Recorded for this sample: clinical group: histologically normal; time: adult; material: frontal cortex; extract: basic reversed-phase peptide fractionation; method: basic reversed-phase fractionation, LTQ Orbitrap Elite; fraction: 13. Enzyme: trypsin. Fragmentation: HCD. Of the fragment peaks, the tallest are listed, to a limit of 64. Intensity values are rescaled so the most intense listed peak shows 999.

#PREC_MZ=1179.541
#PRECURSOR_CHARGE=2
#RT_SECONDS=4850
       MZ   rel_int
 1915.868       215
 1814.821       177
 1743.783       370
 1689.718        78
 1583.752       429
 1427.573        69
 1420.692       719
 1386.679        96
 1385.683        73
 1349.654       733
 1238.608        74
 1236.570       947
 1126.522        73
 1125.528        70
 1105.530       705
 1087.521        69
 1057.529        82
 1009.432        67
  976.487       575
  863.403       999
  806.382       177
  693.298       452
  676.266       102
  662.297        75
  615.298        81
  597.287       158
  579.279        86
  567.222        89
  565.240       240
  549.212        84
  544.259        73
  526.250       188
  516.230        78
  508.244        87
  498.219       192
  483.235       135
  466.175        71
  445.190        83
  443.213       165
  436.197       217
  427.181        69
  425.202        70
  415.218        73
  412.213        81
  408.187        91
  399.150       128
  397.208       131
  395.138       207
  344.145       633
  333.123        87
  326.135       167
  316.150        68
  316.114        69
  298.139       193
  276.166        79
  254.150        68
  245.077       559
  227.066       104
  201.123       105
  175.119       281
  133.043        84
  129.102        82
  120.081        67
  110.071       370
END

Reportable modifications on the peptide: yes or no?
Yes: carbamidomethylation on C7 and carbamidomethylation on C18.

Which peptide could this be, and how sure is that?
{"EDVVTAC(+57.02)YALMELGIQEC(+57.02)TR": 0.99}

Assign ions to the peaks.
immonium C(cam) = 133.043 | y1 = 175.119 | internal VT = 201.123 | b2-H2O = 227.066 | b2 = 245.077 | y2 = 276.166 | a3 = 316.150 | b3-H2O = 326.135 | internal TAC(+57.02) = 333.123 | b3 = 344.145 | internal AC(+57.02)Y = 395.138 | a4 = 415.218 | b4-H2O = 425.202 | y3 = 436.197 | b4 = 443.213 | internal AC(+57.02)YA = 466.175 | b5-H2O = 526.250 | b5 = 544.259 | y4 = 565.240 | b6-H2O = 597.287 | b6 = 615.298 | y5-NH3 = 676.266 | y5 = 693.298 | y6 = 806.382 | y7 = 863.403 | y8 = 976.487 | b9 = 1009.432 | y9-H2O = 1087.521 | y9 = 1105.530 | y10 = 1236.570 | y11 = 1349.654 | y12 = 1420.692 | y13 = 1583.752 | y14 = 1743.783 | y15 = 1814.821 | y16 = 1915.868

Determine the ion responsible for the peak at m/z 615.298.
The signal at m/z 615.298 is annotated b6: the first 6 residues (EDVVTA), charge 1+.